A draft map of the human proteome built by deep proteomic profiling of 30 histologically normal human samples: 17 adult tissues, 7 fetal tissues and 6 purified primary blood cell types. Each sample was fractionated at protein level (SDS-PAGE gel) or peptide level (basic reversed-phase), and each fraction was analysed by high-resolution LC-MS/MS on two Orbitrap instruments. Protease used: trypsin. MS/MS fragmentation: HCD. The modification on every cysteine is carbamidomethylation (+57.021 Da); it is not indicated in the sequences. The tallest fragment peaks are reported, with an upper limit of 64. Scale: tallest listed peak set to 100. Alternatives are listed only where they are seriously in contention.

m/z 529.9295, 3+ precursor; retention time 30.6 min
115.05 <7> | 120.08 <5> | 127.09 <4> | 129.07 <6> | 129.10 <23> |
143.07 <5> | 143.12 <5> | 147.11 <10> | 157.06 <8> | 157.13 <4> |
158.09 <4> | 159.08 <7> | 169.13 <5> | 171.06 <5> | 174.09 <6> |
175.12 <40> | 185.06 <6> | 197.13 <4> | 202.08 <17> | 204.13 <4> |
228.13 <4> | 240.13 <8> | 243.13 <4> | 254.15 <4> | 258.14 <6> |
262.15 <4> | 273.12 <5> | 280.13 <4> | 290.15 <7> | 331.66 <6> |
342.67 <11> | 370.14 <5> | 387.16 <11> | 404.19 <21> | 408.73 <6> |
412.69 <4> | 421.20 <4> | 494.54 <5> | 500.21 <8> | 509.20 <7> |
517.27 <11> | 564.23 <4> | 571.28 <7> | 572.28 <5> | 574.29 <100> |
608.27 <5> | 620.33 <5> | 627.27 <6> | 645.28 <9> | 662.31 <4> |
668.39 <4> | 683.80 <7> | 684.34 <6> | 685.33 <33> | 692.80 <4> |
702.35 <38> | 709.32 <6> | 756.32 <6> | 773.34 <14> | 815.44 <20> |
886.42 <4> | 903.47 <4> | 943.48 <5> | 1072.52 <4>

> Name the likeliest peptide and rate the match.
{"[+43.0058]-TNEKEQLQGLNDR": "99%"}

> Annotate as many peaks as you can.
y1 = 175.12 | y2 = 290.15 | y3 = 404.19 | y4 = 517.27 | y5 = 574.29 | y6 = 702.35 | y7 = 815.44 | b5 = 645.28 | b6 = 773.34 | y1-NH3 = 158.09 | y2-NH3 = 273.12 | y3-NH3 = 387.16 | y6-H2O = 684.34 | y6-NH3 = 685.33 | y6-H2O 2+ = 342.67 | b3-H2O = 370.14 | b5-H2O = 627.27 | b6-NH3 = 756.32 | LN internal = 228.13 | EK-H2O internal = 240.13 | EK internal = 258.14

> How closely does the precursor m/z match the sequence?
The expected m/z is 529.9289, making the error +1.1 ppm.

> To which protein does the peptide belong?
Alpha-internexin (INA, Q16352), residues 92 to 104.

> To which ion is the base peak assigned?
Peak m/z 574.29 -> y5: the last 5 residues (GLNDR), charge 1+.